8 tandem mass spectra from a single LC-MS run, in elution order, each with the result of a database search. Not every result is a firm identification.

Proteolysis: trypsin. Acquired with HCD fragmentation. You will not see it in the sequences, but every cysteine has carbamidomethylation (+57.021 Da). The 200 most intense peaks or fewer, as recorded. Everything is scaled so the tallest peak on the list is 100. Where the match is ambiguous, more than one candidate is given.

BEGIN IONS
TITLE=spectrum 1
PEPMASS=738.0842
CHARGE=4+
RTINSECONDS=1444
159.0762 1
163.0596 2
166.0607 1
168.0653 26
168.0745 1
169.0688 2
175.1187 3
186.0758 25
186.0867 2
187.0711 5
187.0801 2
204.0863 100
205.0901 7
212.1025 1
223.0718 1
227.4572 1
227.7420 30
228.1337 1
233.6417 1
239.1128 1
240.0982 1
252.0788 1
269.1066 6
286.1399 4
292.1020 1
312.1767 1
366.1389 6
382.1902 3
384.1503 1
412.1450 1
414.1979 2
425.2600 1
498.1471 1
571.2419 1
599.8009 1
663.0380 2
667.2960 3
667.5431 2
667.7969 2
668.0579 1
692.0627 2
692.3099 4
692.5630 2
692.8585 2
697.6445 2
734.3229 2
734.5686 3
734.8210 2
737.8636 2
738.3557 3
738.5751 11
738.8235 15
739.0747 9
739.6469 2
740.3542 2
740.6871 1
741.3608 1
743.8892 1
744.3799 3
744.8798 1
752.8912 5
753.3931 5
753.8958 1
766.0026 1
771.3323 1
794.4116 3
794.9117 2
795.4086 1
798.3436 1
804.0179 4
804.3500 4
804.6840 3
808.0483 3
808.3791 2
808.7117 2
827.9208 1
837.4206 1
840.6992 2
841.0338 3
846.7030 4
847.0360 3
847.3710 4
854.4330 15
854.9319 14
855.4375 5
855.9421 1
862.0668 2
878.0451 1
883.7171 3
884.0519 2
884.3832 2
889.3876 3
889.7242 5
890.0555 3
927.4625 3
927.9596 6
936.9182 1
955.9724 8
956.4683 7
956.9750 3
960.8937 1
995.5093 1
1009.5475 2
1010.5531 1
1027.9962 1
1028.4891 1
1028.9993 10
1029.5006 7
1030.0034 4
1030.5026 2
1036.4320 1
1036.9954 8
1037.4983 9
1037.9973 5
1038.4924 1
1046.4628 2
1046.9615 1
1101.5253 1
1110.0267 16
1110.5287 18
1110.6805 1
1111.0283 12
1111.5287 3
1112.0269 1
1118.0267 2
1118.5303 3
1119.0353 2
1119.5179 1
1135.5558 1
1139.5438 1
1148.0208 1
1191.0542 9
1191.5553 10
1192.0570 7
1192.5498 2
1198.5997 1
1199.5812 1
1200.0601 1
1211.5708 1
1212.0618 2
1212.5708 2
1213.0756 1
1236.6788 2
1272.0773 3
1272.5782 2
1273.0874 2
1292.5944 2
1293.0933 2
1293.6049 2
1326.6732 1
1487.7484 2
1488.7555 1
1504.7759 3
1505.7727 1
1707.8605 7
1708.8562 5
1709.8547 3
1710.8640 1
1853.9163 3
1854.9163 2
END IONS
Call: MHLN[Glycan:HexNAc4Hex3Fuc1]GSNVQVLHR
Reliability: probable
Precursor error: +0.3 ppm | Cleavages seen: 6 of 12 | Order not shown by the fragments: M1-H2, G5-V10
What each peak is:
  168.0653 ox HexNAc-2H2O
  169.0688 ox HexNAc-2H2O M+1
  175.1187 y1+
  186.0758 ox HexNAc-H2O
  187.0801 ox HexNAc-H2O M+1
  204.0863 ox HexNAc
  205.0901 ox HexNAc M+1
  228.1337 internal LN
  269.1066 b2+
  312.1767 y2+
  366.1389 ox HexHexNAc
  382.1902 b3+
  425.2600 y3+
  752.8912 Y0++
  753.3931 Y0++ M+1
  753.8958 Y0++ M+2
  854.4330 Y1++
  854.9319 Y1++ M+1
  855.4375 Y1++ M+2
  855.9421 Y1++ M+3
  927.4625 Y1+Fuc++
  927.9596 Y1+Fuc++ M+1
  955.9724 Y2++
  956.4683 Y2++ M+1
  956.9750 Y2++ M+2
  1009.5475 y9+
  1010.5531 y9+ M+1
  1028.9993 Y2+Fuc++
  1029.5006 Y2+Fuc++ M+1
  1030.0034 Y2+Fuc++ M+2
  1030.5026 Y2+Fuc++ M+3
  1036.9954 Y3++
  1037.4983 Y3++ M+1
  1037.9973 Y3++ M+2
  1038.4924 Y3++ M+3
  1118.0267 Y4++
  1118.5303 Y4++ M+1
  1119.0353 Y4++ M+2
  1236.6788 y11+
  1504.7759 Y0+
  1505.7727 Y0+ M+1
  1707.8605 Y1+
  1708.8562 Y1+ M+1
  1709.8547 Y1+ M+2
  1710.8640 Y1+ M+3
  1853.9163 Y1+Fuc+
  1854.9163 Y1+Fuc+ M+1

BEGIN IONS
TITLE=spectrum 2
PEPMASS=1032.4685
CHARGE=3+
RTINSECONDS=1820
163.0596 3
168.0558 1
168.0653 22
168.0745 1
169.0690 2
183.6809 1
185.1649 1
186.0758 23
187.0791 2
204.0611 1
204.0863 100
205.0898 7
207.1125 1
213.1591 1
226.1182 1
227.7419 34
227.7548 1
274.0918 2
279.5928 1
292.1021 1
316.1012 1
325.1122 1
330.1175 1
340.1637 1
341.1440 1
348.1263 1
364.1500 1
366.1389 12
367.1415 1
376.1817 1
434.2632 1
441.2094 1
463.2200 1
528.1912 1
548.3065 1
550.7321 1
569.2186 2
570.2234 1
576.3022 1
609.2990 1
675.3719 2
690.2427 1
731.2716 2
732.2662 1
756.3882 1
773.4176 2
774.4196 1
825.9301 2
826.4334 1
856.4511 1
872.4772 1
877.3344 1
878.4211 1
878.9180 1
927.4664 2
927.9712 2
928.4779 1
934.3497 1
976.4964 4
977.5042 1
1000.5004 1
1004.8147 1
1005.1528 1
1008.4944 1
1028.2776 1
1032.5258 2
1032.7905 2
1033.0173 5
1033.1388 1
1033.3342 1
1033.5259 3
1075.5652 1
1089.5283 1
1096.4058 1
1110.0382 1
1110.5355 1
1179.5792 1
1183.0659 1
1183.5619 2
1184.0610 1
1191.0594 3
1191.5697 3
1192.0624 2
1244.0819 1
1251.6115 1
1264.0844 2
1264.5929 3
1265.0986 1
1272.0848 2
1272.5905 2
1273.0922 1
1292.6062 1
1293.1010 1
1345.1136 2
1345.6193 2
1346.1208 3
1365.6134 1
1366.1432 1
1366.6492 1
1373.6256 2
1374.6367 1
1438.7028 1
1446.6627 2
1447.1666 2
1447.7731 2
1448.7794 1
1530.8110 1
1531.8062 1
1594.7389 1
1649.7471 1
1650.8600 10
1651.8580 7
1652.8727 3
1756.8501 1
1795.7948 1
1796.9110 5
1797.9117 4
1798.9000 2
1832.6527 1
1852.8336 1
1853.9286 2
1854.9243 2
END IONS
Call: unknown

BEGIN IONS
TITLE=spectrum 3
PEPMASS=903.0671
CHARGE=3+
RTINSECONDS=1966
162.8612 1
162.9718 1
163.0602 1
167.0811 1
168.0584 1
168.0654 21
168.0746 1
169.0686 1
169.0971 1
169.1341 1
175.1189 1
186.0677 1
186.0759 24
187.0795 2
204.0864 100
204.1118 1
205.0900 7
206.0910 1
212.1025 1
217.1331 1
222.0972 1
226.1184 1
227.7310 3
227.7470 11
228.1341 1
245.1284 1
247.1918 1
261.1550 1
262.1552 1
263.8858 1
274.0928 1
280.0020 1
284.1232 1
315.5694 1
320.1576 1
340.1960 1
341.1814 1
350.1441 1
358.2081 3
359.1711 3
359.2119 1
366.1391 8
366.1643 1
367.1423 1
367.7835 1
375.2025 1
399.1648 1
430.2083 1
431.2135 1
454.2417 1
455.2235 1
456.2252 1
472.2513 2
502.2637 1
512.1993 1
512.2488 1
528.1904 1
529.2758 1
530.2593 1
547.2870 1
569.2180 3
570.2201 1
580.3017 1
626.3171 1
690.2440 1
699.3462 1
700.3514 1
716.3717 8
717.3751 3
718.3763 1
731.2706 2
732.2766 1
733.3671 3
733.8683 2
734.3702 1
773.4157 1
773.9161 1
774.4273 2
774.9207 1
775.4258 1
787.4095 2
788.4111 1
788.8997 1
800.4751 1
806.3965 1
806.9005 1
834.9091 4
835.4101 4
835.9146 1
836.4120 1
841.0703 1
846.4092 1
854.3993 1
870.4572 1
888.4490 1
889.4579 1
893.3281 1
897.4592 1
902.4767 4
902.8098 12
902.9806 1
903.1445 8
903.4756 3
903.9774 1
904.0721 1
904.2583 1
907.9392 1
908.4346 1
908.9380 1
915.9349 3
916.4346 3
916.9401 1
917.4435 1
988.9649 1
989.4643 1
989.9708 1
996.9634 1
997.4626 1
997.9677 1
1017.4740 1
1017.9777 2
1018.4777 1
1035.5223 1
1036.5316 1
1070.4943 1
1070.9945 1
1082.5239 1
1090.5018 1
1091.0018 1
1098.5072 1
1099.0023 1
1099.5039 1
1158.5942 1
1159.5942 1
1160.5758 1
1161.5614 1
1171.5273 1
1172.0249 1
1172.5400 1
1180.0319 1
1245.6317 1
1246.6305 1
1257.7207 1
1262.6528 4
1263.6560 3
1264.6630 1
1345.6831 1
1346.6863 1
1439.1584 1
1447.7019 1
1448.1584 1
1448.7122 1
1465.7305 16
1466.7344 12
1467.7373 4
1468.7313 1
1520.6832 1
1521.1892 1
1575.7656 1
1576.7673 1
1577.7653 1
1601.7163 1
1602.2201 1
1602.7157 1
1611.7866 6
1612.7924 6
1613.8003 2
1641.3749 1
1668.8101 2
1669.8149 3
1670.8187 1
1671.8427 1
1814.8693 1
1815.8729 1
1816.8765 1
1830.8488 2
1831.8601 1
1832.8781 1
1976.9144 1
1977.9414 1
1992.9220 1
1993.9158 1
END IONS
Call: IN[Glycan:HexNAc4Hex3Fuc1]FTAPFNPNK
Reliability: probable
Precursor error: +0.0 ppm | Cleavages seen: 5 of 10 | Order not shown by the fragments: I1-N2, F3-T4, P6-F7, P9-K11
What each peak is:
  168.0654 ox HexNAc-2H2O
  169.0686 ox HexNAc-2H2O M+1
  169.0971 internal AP
  186.0759 ox HexNAc-H2O
  187.0795 ox HexNAc-H2O M+1
  204.0864 ox HexNAc
  205.0900 ox HexNAc M+1
  206.0910 ox HexNAc M+2
  212.1025 internal NP
  217.1331 internal PF-CO
  228.1341 b2+
  245.1284 internal PF
  320.1576 internal FTA
  340.1960 y3-H2O+
  358.2081 y3+
  359.1711 internal PFN
  359.2119 y3+ M+1
  366.1391 ox HexHexNAc
  367.1423 ox HexHexNAc M+1
  430.2083 internal APFN
  431.2135 internal APFN M+1
  454.2417 y4-H2O+
  456.2252 internal PFNP
  472.2513 y4+
  528.1904 ox Hex2HexNAc
  699.3462 y6-NH3+
  700.3514 y6-NH3+ M+1
  716.3717 y6+
  717.3751 y6+ M+1
  718.3763 y6+ M+2
  733.3671 Y1++
  733.8683 Y1++ M+1
  734.3702 Y1++ M+2
  787.4095 y7+
  788.4111 y7+ M+1
  834.9091 Y2++
  835.4101 Y2++ M+1
  835.9146 Y2++ M+2
  836.4120 Y2++ M+3
  907.9392 Y2+Fuc++
  908.4346 Y2+Fuc++ M+1
  908.9380 Y2+Fuc++ M+2
  915.9349 Y3++
  916.4346 Y3++ M+1
  916.9401 Y3++ M+2
  917.4435 Y3++ M+3
  1035.5223 y9+
  1036.5316 y9+ M+1
  1262.6528 Y0+
  1263.6560 Y0+ M+1
  1264.6630 Y0+ M+2
  1465.7305 Y1+
  1466.7344 Y1+ M+1
  1467.7373 Y1+ M+2
  1468.7313 Y1+ M+3
  1611.7866 Y1+Fuc+
  1612.7924 Y1+Fuc+ M+1
  1613.8003 Y1+Fuc+ M+2
  1668.8101 Y2+
  1669.8149 Y2+ M+1
  1670.8187 Y2+ M+2
  1814.8693 Y2+Fuc+
  1815.8729 Y2+Fuc+ M+1
  1816.8765 Y2+Fuc+ M+2
  1830.8488 Y3+
  1831.8601 Y3+ M+1
  1832.8781 Y3+ M+2

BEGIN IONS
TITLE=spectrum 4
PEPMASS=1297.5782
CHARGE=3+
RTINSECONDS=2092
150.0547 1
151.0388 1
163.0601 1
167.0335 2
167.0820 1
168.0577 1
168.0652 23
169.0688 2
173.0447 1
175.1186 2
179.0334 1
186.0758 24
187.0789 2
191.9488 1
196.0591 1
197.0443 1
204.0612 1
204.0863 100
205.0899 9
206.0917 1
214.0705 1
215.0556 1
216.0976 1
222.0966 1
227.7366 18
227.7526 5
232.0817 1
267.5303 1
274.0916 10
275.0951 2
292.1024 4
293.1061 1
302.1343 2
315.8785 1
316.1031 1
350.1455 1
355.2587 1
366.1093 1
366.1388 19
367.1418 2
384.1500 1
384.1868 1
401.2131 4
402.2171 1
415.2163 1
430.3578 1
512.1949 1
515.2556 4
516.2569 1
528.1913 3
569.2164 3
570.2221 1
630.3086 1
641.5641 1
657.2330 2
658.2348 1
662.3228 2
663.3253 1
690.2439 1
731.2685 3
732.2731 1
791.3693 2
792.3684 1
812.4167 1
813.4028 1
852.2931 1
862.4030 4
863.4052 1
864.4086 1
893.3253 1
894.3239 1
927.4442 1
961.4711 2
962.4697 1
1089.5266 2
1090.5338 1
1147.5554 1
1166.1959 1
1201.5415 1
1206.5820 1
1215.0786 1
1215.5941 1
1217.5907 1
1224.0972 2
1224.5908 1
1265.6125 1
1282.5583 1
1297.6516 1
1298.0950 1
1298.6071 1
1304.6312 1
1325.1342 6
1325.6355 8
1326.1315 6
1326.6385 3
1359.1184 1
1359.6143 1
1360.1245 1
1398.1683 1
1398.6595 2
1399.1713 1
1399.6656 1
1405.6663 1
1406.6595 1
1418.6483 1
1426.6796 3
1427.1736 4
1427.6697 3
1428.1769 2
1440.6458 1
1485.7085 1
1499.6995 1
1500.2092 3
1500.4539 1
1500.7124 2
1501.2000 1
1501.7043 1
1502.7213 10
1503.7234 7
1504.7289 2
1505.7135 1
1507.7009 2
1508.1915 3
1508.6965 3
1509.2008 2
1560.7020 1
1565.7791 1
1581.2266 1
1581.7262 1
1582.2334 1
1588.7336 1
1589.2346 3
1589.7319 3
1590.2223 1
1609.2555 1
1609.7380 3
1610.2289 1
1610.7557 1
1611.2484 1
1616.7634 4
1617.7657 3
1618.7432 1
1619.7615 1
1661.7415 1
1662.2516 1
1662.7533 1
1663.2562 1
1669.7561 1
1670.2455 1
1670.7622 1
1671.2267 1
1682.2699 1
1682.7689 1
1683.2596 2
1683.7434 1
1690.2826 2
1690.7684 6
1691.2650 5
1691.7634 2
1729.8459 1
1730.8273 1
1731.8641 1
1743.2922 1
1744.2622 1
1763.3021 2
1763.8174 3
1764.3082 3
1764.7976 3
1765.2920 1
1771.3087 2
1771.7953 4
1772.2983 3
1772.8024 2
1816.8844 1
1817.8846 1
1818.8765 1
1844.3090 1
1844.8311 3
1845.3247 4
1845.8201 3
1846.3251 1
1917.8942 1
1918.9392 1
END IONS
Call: SDVLNTSLNPTSQQVAEFNPER with an N-glycan of about 1445 Da, composition not settled
Reliability: probable
What each peak is:
  168.0652 ox HexNAc-2H2O
  169.0688 ox HexNAc-2H2O M+1
  175.1186 y1+
  186.0758 ox HexNAc-H2O
  187.0789 ox HexNAc-H2O M+1
  204.0863 ox HexNAc
  205.0899 ox HexNAc M+1
  206.0917 ox HexNAc M+2
  216.0976 internal NT
  302.1343 b3+
  366.1388 ox HexHexNAc
  367.1418 ox HexHexNAc M+1
  401.2131 y3+
  402.2171 y3+ M+1
  512.1949 ox HexHexNAcFuc
  515.2556 y4+
  516.2569 y4+ M+1
  528.1913 ox Hex2HexNAc
  630.3086 b6+
  662.3228 y5+
  663.3253 y5+ M+1
  791.3693 y6+
  792.3684 y6+ M+1
  813.4028 b8-NH3+
  862.4030 y7+
  863.4052 y7+ M+1
  864.4086 y7+ M+2
  927.4442 b9-NH3+
  961.4711 y8+
  962.4697 y8+ M+1
  1089.5266 y9+
  1090.5338 y9+ M+1
  1217.5907 y10+
  1304.6312 y11+
  1325.1342 Y1++
  1325.6355 Y1++ M+1
  1326.1315 Y1++ M+2
  1326.6385 Y1++ M+3
  1398.1683 Y1+Fuc++
  1398.6595 Y1+Fuc++ M+1
  1399.1713 Y1+Fuc++ M+2
  1399.6656 Y1+Fuc++ M+3
  1426.6796 Y2++
  1427.1736 Y2++ M+1
  1427.6697 Y2++ M+2
  1428.1769 Y2++ M+3
  1502.7213 y13+
  1503.7234 y13+ M+1
  1504.7289 y13+ M+2
  1507.7009 Y3++
  1508.1915 Y3++ M+1
  1508.6965 Y3++ M+2
  1509.2008 Y3++ M+3
  1588.7336 Y4++
  1589.2346 Y4++ M+1
  1589.7319 Y4++ M+2
  1590.2223 Y4++ M+3
  1616.7634 y14+
  1617.7657 y14+ M+1
  1729.8459 y15+

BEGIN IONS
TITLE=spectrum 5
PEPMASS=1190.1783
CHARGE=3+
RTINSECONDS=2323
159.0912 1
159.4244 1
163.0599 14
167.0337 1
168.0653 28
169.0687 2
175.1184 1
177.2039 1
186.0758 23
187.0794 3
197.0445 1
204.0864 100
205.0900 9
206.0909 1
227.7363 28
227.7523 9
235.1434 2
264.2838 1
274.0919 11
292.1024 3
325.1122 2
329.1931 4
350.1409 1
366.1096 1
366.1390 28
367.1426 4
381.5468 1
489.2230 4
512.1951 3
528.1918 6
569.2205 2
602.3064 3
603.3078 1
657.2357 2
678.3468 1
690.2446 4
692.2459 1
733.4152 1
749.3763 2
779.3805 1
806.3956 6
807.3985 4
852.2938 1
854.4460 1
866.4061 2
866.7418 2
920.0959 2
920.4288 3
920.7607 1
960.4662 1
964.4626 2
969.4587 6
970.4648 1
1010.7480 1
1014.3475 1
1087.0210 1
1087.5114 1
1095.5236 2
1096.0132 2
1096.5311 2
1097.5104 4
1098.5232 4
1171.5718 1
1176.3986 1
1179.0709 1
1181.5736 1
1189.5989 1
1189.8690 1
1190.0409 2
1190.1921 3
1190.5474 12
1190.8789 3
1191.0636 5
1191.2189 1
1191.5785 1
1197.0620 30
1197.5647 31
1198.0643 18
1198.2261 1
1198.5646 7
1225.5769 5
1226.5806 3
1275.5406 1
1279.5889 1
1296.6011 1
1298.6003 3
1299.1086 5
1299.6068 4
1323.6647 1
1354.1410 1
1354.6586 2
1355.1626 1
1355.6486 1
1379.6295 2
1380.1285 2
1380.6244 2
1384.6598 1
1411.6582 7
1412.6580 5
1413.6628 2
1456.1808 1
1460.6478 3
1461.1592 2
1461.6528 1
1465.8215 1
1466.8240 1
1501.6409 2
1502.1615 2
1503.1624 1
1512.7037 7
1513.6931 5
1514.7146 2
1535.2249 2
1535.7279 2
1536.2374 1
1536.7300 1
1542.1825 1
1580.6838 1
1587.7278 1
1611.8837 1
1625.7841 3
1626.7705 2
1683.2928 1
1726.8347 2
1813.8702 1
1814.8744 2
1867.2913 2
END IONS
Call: VYNSTLTWQQYGFLCGPR plus an N-glycan near 1378 Da; its composition is open
Reliability: probable
What each peak is:
  159.0912 immonium W
  168.0653 ox HexNAc-2H2O
  169.0687 ox HexNAc-2H2O M+1
  175.1184 y1+
  186.0758 ox HexNAc-H2O
  187.0794 ox HexNAc-H2O M+1
  204.0864 ox HexNAc
  205.0900 ox HexNAc M+1
  206.0909 ox HexNAc M+2
  235.1434 a2+
  329.1931 y3+
  366.1390 ox HexHexNAc
  367.1426 ox HexHexNAc M+1
  489.2230 y4+
  528.1918 ox Hex2HexNAc
  602.3064 y5+
  603.3078 y5+ M+1
  678.3468 b6+
  749.3763 y6+
  806.3956 y7+
  807.3985 y7+ M+1
  920.0959 Y3+++
  920.4288 Y3+++ M+1
  920.7607 Y3+++ M+2
  964.4626 y16++
  969.4587 y8+
  970.4648 y8+ M+1
  1095.5236 Y0++
  1097.5104 y9+
  1098.5232 y9+ M+1
  1197.0620 Y1++
  1197.5647 Y1++ M+1
  1198.0643 Y1++ M+2
  1198.5646 Y1++ M+3
  1225.5769 y10+
  1226.5806 y10+ M+1
  1298.6003 Y2++
  1299.1086 Y2++ M+1
  1299.6068 Y2++ M+2
  1379.6295 Y3++
  1380.1285 Y3++ M+1
  1380.6244 Y3++ M+2
  1384.6598 b11+
  1411.6582 y11+
  1412.6580 y11+ M+1
  1413.6628 y11+ M+2
  1460.6478 Y4++
  1461.1592 Y4++ M+1
  1461.6528 Y4++ M+2
  1512.7037 y12+
  1625.7841 y13+
  1726.8347 y14+
  1813.8702 y15+
  1814.8744 y15+ M+1

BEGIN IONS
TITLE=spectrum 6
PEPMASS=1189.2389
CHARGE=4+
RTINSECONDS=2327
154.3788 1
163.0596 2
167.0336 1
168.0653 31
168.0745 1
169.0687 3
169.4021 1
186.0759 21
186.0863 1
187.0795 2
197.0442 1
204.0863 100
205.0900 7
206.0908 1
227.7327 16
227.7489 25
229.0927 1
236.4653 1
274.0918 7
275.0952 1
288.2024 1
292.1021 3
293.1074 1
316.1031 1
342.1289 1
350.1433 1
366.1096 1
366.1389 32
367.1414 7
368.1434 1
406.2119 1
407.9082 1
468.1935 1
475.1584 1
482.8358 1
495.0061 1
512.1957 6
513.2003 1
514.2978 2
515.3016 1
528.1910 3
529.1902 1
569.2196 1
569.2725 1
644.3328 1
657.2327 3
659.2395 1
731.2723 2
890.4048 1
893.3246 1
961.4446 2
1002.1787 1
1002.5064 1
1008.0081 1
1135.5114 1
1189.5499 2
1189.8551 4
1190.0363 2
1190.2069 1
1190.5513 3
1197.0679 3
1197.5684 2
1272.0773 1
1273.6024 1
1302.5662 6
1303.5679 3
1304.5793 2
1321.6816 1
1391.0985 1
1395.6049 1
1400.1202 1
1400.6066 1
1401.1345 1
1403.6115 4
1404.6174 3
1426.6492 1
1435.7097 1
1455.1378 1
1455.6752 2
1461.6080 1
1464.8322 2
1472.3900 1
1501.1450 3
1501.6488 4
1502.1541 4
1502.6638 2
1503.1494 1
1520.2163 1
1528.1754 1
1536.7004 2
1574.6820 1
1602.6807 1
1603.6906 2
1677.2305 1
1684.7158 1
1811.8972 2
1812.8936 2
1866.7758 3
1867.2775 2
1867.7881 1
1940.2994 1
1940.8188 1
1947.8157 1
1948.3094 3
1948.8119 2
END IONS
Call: unidentified

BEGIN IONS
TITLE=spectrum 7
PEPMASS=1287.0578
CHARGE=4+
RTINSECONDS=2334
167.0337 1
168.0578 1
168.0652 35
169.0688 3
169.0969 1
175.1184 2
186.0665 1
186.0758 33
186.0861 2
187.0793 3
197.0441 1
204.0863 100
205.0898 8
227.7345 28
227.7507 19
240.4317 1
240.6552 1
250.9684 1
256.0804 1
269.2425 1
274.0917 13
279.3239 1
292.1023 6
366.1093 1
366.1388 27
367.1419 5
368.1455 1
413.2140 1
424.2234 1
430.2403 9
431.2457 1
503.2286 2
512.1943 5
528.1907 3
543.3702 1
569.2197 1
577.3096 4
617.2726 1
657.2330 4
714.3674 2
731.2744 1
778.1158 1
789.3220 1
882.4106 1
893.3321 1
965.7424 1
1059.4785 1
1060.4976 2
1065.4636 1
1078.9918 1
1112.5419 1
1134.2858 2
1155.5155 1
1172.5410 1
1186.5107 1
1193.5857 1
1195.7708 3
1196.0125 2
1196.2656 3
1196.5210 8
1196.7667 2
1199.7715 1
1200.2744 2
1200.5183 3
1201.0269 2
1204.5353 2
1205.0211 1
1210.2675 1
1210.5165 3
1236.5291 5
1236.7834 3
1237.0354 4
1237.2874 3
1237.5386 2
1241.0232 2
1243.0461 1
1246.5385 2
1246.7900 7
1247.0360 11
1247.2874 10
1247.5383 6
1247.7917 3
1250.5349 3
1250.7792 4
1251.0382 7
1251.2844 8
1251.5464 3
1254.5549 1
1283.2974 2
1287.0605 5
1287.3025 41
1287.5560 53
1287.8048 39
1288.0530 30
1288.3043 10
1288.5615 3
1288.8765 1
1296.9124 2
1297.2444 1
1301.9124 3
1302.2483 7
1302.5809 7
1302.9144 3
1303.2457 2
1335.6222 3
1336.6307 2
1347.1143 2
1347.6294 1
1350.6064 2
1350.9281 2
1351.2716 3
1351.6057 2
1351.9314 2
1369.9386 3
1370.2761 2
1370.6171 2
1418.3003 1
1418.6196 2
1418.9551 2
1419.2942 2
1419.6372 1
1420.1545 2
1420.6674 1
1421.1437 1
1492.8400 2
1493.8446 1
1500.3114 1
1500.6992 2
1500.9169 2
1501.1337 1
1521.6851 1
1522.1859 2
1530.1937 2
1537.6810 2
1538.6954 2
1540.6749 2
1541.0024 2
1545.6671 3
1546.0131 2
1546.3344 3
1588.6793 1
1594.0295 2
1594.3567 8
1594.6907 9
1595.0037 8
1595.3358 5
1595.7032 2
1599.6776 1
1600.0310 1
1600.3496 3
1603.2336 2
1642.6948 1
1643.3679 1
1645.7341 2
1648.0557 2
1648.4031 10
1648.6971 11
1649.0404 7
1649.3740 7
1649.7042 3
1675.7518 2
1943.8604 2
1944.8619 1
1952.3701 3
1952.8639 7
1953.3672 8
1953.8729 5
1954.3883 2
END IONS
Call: VSMGQNGDLYFANVLTSDNHSDYICNAHFPGTR with an N-glycan of about 1445 Da, composition not settled
Reliability: probable
What each peak is:
  168.0652 ox HexNAc-2H2O
  169.0688 ox HexNAc-2H2O M+1
  169.0969 b2-H2O+
  175.1184 y1+
  186.0758 ox HexNAc-H2O
  186.0861 internal GQ
  187.0793 ox HexNAc-H2O M+1
  204.0863 ox HexNAc
  205.0898 ox HexNAc M+1
  366.1388 ox HexHexNAc
  367.1419 ox HexHexNAc M+1
  368.1455 ox HexHexNAc M+2
  413.2140 y4-NH3+
  424.2234 internal LYF
  430.2403 y4+
  431.2457 y4+ M+1
  503.2286 b5+
  512.1943 ox HexHexNAcFuc
  528.1907 ox Hex2HexNAc
  577.3096 y5+
  617.2726 b6+
  714.3674 y6+
  789.3220 b8+
  882.4106 y8-NH3+
  1059.4785 y9+
  1065.4636 b10+
  1301.9124 Y1+++
  1302.2483 Y1+++ M+1
  1302.5809 Y1+++ M+2
  1302.9144 Y1+++ M+3
  1335.6222 y11+
  1336.6307 y11+ M+1
  1350.6064 Y1+Fuc+++
  1418.3003 Y2+Fuc+++
  1537.6810 y13+
  1538.6954 y13+ M+1
  1675.7518 b30-H2O++
  1952.3701 Y1++
  1952.8639 Y1++ M+1
  1953.3672 Y1++ M+2
  1953.8729 Y1++ M+3

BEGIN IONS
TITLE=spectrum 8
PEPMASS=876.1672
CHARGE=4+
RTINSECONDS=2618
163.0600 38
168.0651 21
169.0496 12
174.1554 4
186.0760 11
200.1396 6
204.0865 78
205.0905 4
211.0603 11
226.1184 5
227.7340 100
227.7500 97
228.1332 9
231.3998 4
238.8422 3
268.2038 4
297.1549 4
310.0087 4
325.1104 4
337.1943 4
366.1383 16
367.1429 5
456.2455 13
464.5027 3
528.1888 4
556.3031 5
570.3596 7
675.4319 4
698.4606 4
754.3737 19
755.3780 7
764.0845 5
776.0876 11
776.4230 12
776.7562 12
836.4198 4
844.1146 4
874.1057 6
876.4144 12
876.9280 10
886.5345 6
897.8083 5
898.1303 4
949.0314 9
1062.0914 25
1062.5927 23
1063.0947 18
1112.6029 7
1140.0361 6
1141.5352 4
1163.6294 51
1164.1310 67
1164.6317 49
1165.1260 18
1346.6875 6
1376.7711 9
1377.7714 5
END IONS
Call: N[Glycan:HexNAc2Hex6]LSFATIYDVLSTKPVLNK
Reliability: probable
Precursor error: -1.0 ppm | Cleavages seen: 5 of 18 | Order not shown by the fragments: N1-L2, S3-I7, Y8-L11, S12-T13, P15-K19
What each peak is:
  168.0651 ox HexNAc-2H2O
  186.0760 ox HexNAc-H2O
  200.1396 a2+
  204.0865 ox HexNAc
  205.0905 ox HexNAc M+1
  228.1332 b2+
  297.1549 b3-H2O+
  366.1383 ox HexHexNAc
  367.1429 ox HexHexNAc M+1
  528.1888 ox Hex2HexNAc
  570.3596 y5+
  698.4606 y6+
  776.0876 Y1+++
  776.4230 Y1+++ M+1
  776.7562 Y1+++ M+2
  886.5345 y8+
  897.8083 Y3+++
  1062.0914 Y0++
  1062.5927 Y0++ M+1
  1063.0947 Y0++ M+2
  1163.6294 Y1++
  1164.1310 Y1++ M+1
  1164.6317 Y1++ M+2
  1165.1260 Y1++ M+3
  1376.7711 y12+
  1377.7714 y12+ M+1